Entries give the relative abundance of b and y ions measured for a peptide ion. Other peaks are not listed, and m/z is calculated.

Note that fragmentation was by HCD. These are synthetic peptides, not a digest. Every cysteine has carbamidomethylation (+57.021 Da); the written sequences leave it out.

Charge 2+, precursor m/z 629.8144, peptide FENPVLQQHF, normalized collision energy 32
166.086 669 y1
277.118 859 b2
303.145 370 y2
386.211 40 y6²⁺
391.161 180 b3
431.204 160 y3
434.737 300 y7²⁺
491.759 90 y8²⁺
559.262 140 y4
672.346 559 y5
771.415 160 y6
868.468 999 y7
982.510 290 y8
1093.542 70 b9
1111.553 50 y9

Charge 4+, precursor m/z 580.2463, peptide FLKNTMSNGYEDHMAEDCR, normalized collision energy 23
261.160 100 b2
302.676 40 b5²⁺
335.150 200 y2
368.197 70 b6²⁺
411.713 80 b7²⁺
442.501 10 y10³⁺
450.177 40 y3
459.681 20 y7²⁺
468.734 40 b8²⁺
497.245 40 b9²⁺
499.522 60 y12³⁺
517.195 70 y8²⁺
528.533 100 y13³⁺
578.776 10 b10²⁺
579.219 50 y4
581.716 190 y9²⁺
604.345 260 b5
650.256 90 y5
663.248 240 y10²⁺
686.609 410 y17³⁺
691.759 579 y11²⁺
724.303 140 y18³⁺
735.386 120 b6
748.780 430 y12²⁺
769.341 30 b13²⁺
781.297 50 y6
792.296 999 y13²⁺
822.418 60 b7
918.356 10 y7
993.482 10 b9

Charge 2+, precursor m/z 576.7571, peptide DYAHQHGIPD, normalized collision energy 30
231.098 999 y2
279.098 20 b2
344.182 20 y3
376.659 10 b6²⁺
405.170 130 b7²⁺
461.712 60 b8²⁺
487.194 30 b4
615.252 70 b5
752.311 40 b6
803.379 20 y7
809.333 210 b7
874.417 10 y8
922.417 360 b8

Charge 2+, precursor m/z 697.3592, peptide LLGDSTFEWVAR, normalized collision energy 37
175.119 230 y1
227.175 230 b2
246.156 130 y2
284.197 40 b3
345.224 120 y3
399.224 20 b4
531.304 360 y4
660.346 190 y5
807.415 270 y6
908.462 190 y7
995.495 490 y8
1110.521 140 y9
1167.543 999 y10
1280.627 130 y11

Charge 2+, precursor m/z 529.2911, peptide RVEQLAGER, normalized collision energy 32
175.119 999 y1
256.177 40 b2
313.685 20 b5²⁺
349.203 30 b6²⁺
361.183 20 y3
377.714 10 b7²⁺
385.219 242 b3
432.220 91 y4
442.235 10 b8²⁺
513.278 111 b4
545.304 71 y5
626.362 212 b5
673.363 232 y6
697.399 293 b6
754.421 141 b7
802.405 212 y7
883.463 726 b8
901.474 394 y8

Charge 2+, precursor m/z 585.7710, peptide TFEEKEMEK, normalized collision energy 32
147.113 270 y1
249.123 480 b2
276.155 90 y2
378.166 90 b3
397.192 10 y6²⁺
407.196 130 y3
461.713 110 y7²⁺
507.209 40 b4
535.247 470 y8²⁺
536.238 160 y4
635.304 20 b5
664.333 220 y5
764.346 70 b6
793.376 370 y6
895.387 60 b7
922.419 999 y7
1024.429 60 b8
1069.487 80 y8

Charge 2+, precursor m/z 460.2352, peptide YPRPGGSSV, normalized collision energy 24
118.086 400 y1
205.118 529 y2
261.123 100 b2
292.150 40 y3
349.172 40 y4
358.180 100 b7²⁺
378.704 999 y8²⁺
401.696 579 b8²⁺
417.224 300 b3
503.246 310 y6
571.299 40 b5
628.320 160 b6
659.347 350 y7
715.352 569 b7
756.400 709 y8
802.384 789 b8

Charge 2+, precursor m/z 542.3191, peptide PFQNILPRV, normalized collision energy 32
118.086 40 y1
245.128 380 b2
274.187 20 y2
371.240 470 y3
373.187 200 b3
420.259 30 y7²⁺
484.324 410 y4
487.230 110 b4
493.793 20 y8²⁺
597.408 260 y5
600.314 80 b5
711.451 739 y6
713.398 30 b6
839.510 999 y7
986.578 500 y8

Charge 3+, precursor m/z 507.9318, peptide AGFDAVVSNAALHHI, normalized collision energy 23
129.066 150 b2
132.102 60 y1
269.161 30 y2
276.134 100 b3
295.674 20 y5²⁺
331.193 10 y6²⁺
388.214 40 y7²⁺
391.161 150 b4
406.220 60 y3
431.730 140 y8²⁺
462.198 70 b5
481.264 360 y9²⁺
519.304 80 y4
530.799 380 y10²⁺
561.267 90 b6
566.317 539 y11²⁺
590.341 110 y5
623.831 999 y12²⁺
660.335 30 b7
661.378 50 y6
697.365 649 y13²⁺
725.875 829 y14²⁺
775.421 50 y7
861.410 20 b9
862.453 150 y8
961.521 110 y9
1060.590 10 y10